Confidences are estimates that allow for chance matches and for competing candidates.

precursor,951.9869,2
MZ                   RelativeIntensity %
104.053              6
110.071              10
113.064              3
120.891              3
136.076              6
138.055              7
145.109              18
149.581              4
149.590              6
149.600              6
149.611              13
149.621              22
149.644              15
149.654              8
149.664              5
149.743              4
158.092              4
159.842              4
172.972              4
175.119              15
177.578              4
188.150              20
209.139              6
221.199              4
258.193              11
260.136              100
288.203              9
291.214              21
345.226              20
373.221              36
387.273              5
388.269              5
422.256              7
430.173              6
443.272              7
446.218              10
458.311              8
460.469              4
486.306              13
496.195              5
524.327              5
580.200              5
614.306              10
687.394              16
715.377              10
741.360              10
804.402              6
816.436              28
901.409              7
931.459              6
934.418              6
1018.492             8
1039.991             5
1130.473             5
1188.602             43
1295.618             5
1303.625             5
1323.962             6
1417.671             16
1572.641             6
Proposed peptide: [iTRAQ4plex]-DILGGN[Deamidated]GISDEYHVIR
Confidence: confident, 99%
Also possible: none
Modified residues: an iTRAQ 4-plex tag on the N-terminus and deamidation on N6; Elemental formula: C80[13C]3H131N22[15N]O28; Calculated mass: 1901.9605 Da; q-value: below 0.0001; Protein match: Glutaryl-CoA dehydrogenase, mitochondrial (Gcdh, Q60759); Residues: 387-402; Protein's organism: Mus musculus; Stretches of unproven order: G7-I8
Annotated peaks:
260.136 → b_1+
1188.602 → y_10+
373.221 → b_2+
816.436 → y_6+
345.226 → a_2+
145.109 → cleaved tag
1417.671 → y_13+
687.394 → y_5+
175.119 → y_1+
486.306 → b_3+
715.377 → b_6+
110.071 → immonium H
288.203 → y_2+
1018.492 → y_8+
458.311 → a_3+
430.173 → int EYH
136.076 → immonium Y
931.459 → y_7+
1303.625 → y_11+
387.273 → y_3+
524.327 → y_4+
158.092 → y_1-NH3+

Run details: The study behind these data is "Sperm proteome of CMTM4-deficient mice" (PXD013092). The sample under study is from Mus musculus. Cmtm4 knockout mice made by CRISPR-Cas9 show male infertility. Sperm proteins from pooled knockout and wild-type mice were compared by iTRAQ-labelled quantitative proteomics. Cleavage enzyme: trypsin. Data acquired on Q Exactive.